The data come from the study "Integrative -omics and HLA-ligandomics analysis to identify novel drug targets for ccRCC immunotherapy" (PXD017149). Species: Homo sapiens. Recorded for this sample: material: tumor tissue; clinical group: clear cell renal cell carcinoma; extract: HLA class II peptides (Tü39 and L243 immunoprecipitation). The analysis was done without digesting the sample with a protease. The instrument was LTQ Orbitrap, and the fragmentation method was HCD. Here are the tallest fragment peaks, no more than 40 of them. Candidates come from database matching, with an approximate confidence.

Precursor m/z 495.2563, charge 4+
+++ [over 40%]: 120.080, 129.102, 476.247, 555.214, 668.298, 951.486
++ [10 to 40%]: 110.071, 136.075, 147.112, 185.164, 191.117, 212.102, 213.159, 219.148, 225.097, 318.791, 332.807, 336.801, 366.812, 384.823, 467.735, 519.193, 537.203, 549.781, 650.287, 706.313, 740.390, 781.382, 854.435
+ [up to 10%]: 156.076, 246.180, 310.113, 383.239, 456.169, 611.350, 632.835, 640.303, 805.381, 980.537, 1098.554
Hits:
1) DHGSTGILVFPNEDLHVK (prob. 99%)
Mods: none
Calculated mass: 1976.9956 Da
Precursor mass error: +0.3 ppm
Explained intensity: 82%
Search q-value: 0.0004
Source protein: Legumain (LGMN, Q99538)
Stretches of unproven order: D1-G3, S4-G6, D14-L15
Peak assignments:
110.071  immonium H
120.080  immonium F
129.102  y(1)-18
147.112  y(1)
185.164  internal-LV-28
212.102  internal-PN
213.159  internal-LV
225.097  a(2)
246.180  y(2)
310.113  b(3)
383.239  y(3)
456.169  internal-PNED
467.735  y(8)-17(2+)
476.247  y(8)(2+)
537.203  b(6)-18
549.781  y(9)(2+)
555.214  b(6)
611.350  y(5)
640.303  a(7)
650.287  b(7)-18
668.298  b(7)
706.313  internal-PNEDLH
740.390  y(6)
781.382  b(8)
854.435  y(7)
951.486  y(8)
1098.554  y(9)